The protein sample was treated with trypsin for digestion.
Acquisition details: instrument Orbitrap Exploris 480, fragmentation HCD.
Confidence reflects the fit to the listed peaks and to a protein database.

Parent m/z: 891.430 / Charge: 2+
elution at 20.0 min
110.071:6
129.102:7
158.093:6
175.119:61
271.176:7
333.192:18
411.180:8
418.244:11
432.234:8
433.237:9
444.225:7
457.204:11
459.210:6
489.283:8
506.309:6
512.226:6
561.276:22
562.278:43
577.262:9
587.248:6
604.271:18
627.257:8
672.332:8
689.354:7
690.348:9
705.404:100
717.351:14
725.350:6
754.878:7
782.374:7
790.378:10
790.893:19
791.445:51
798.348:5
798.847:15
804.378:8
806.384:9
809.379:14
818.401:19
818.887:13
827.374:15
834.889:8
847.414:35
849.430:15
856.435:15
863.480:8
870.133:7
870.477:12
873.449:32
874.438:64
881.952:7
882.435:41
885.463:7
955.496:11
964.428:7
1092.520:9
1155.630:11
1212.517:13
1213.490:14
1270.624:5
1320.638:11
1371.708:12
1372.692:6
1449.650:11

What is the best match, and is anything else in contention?
IGCHTDSLHKLDEWK
Estimated probability: 90%
Next best: n/a

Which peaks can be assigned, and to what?
y2 at 333.192, y4 at 577.262, y5 at 690.348, y7 at 955.496, y9 at 1155.630, y10 at 1270.624, y11 at 1371.708, y12++ at 754.878, y13++ at 806.384, y14++ at 834.889, b4 at 411.180, b5 at 512.226, b6 at 627.257, b8 at 827.374, b9 at 964.428, b10 at 1092.520, b12 at 1320.638, b13++ at 725.350, y1-H2O at 129.102, y3-H2O at 444.225, y5-H2O at 672.332, b14-H2O++ at 809.379, p-H2O++ at 882.435, immonium H at 110.071

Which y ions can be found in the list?
y2, y4, y5, y7, y9, y10, y11, y12, y13 and y14.

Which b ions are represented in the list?
b4, b5, b6, b8, b9, b10, b12 and b13.